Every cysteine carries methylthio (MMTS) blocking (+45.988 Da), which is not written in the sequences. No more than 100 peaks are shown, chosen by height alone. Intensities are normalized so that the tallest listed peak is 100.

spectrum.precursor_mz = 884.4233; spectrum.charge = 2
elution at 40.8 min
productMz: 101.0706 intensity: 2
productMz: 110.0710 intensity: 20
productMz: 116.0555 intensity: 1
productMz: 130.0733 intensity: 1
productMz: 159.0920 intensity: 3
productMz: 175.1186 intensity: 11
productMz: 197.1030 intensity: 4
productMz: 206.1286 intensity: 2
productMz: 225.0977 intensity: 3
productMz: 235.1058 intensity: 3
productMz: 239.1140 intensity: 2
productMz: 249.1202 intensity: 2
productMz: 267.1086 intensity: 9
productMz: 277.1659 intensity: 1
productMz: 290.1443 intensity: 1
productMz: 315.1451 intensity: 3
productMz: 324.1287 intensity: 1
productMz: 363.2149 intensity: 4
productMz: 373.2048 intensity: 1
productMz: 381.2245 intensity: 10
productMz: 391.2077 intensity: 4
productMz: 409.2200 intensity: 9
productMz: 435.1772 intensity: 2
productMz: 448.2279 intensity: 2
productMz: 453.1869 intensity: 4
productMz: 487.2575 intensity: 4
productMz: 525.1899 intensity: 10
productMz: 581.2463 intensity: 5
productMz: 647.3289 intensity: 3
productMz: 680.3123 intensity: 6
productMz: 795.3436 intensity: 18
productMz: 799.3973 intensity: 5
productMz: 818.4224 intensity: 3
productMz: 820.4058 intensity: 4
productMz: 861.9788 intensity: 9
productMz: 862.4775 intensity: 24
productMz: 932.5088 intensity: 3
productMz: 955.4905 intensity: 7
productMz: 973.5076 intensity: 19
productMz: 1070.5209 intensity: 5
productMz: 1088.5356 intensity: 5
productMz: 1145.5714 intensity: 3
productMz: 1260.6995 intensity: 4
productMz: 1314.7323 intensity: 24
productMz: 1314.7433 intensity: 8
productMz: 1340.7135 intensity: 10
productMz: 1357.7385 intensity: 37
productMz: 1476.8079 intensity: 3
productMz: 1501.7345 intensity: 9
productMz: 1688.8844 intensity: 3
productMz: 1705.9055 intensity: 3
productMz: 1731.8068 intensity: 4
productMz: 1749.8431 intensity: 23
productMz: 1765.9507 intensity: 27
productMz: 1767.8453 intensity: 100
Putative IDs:
* HEWQVN(deam)GLDEIRDR, probability 99%
Mass error: -0.9 ppm; Share of listed intensity explained: 47%; Measured neutral mass: 1766.832 Da; Residues the ladder does not order: H1-E2, G7-R12
Annotated peaks: 1767.8453 = precursor; 110.0710 = imm H; 973.5076 = y8; 795.3436 = b6; 175.1186 = y1; 1501.7345 = y12; 267.1086 = b2; 955.4905 = y8-H2O; 680.3123 = b5; 581.2463 = b4; 1088.5356 = y9; 1070.5209 = y9-H2O; 453.1869 = b3; 487.2575 = y8²⁺; 159.0920 = imm W; 239.1140 = a2; 101.0706 = imm Q; 435.1772 = b3-H2O; 290.1443 = y2

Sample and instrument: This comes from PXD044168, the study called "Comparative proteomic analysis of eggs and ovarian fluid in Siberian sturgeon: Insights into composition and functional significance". Sample source (organism): Acipenser baerii. Comparative proteomic study of eggs and ovarian fluid collected from the same five hormonally stimulated Siberian sturgeon females in the spawning season. The aim was to characterise the protein composition of both materials and identify differentially abundant proteins and their functions. Egg proteins extracted in urea/CHAPS lysis buffer; FASP digestion with TCEP/MMTS and trypsin; Evosep One 88 min gradient on C18 AQ column; Orbitrap Exploris 480 data-dependent acquisition, top 40, HCD NCE 30%. The digest was prepared with trypsin. Data acquired on Orbitrap Exploris 480.